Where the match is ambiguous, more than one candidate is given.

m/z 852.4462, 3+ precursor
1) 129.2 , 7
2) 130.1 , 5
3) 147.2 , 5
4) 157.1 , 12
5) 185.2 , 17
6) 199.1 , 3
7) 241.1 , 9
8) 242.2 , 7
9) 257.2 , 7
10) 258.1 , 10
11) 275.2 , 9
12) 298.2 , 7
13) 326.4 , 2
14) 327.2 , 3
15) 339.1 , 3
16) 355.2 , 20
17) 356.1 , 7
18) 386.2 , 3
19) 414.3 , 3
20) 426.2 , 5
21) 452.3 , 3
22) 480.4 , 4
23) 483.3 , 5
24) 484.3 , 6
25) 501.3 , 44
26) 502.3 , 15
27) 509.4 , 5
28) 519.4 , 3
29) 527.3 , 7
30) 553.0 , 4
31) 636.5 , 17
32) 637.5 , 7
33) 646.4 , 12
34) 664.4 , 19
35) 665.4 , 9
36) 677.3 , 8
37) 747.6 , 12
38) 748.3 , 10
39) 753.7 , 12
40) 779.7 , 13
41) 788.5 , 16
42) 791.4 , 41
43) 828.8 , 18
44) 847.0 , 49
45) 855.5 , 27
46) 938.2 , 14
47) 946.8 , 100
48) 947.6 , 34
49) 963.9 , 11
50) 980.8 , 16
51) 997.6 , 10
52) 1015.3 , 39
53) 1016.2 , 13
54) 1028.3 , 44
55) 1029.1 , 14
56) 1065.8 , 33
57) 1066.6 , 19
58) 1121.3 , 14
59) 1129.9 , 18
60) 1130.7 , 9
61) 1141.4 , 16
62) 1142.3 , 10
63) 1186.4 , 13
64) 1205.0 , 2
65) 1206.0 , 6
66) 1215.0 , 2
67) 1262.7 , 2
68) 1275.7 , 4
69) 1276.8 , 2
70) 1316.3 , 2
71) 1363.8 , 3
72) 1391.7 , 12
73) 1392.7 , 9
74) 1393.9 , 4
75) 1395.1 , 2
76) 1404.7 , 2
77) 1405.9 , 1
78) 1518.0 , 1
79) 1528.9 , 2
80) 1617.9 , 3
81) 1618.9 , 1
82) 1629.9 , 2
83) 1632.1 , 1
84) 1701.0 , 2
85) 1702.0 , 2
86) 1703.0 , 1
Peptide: ALLQTHPEAQRAIEAAPQEPEQK
Reliability: 99%
Modified residues: none
Chemical formula: C110H179N33O37
Error: +1.1 ppm
Explained intensity: 61%
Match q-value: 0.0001
Interpreted peaks: 129.2 is y1-H2O, 147.2 is y1, 157.1 is a2, 185.2 is b2, 257.2 is y2-H2O, 258.1 is y2-NH3, 275.2 is y2, 298.2 is b3, 386.2 is y3-H2O, 426.2 is b4, 483.3 is y4-H2O, 501.3 is y4, 502.3 is y4 isotope, 509.4 is b5-H2O, 527.3 is b5, 636.5 is a6, 646.4 is b6-H2O, 664.4 is b6, 665.4 is b6 isotope, 677.3 is y18^3, 753.7 is y20^3, 791.4 is y21^3, 828.8 is y22^3, 855.5 is y7, 946.8 is y17^2, 963.9 is b18^2, 997.6 is y9, 1015.3 is y18^2, 1028.3 is b19^2, 1065.8 is y19^2, 1129.9 is y20^2, 1141.4 is b21^2, 1186.4 is y21^2, 1629.9 is b15, 1701.0 is b16, 1702.0 is b16 isotope

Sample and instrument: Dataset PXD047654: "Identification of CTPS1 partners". Organism(s): Homo sapiens. The study asks which proteins associate with the CTP synthetase CTPS1. GFP-tagged CTPS1 or GFP alone was stably expressed in CTPS1-knockout HEK293T cells and pulled down with anti-GFP beads for interactor identification by LC-MS/MS, with four independent samples per bait. Conditions of this sample: strain: HEK293T; material: cells; extract: GFP-Trap immunoprecipitate, on-bead tryptic digest. The protease here was trypsin. Peptides were fragmented with HCD and the spectra were recorded on Orbitrap Fusion. Low-resolution MS/MS; allow 0.5 m/z on fragment masses.